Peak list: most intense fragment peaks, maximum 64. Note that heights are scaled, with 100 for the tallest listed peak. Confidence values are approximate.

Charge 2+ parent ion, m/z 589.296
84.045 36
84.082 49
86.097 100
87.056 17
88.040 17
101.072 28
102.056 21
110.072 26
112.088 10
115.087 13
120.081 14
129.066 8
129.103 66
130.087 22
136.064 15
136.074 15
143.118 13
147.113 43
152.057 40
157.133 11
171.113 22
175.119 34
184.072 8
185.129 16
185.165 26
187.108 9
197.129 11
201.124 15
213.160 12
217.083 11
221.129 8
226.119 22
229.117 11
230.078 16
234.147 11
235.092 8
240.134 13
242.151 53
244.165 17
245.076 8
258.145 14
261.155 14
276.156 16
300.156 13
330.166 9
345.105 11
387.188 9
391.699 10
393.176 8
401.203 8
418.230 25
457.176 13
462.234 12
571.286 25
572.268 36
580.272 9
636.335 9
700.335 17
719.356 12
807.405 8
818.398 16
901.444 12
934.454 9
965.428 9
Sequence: LVM(ox)DQISEAR
Conf.: 0.90
Chemical formula: C48H84N14O18S; Theoretical neutral mass: 1176.5809 Da; Matched intensity: 27%; Backbone bonds with an ion: 4 of 9; Protein: Histone deacetylase complex subunit SAP130 (SAP130, Q9H0E3); Neutral mass: 1176.577 Da
What each peak is:
mz,ion
175.119,y1
462.234,y4
818.398,y7
965.428,y8
213.160,b2
901.444,y8-64
185.165,a2
84.045,imm(E-18)
86.097,imm(L/I)
88.040,imm(D)
101.072,imm(Q)
102.056,imm(E)
112.088,imm(R-17)

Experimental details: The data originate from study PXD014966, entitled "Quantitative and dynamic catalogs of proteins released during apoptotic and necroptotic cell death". Sample: Homo sapiens. Sample details: treatment: vehicle (DMSO); time: 7 h; method: label-free. The proteins underwent trypsin digestion. Precursor fragmentation: HCD.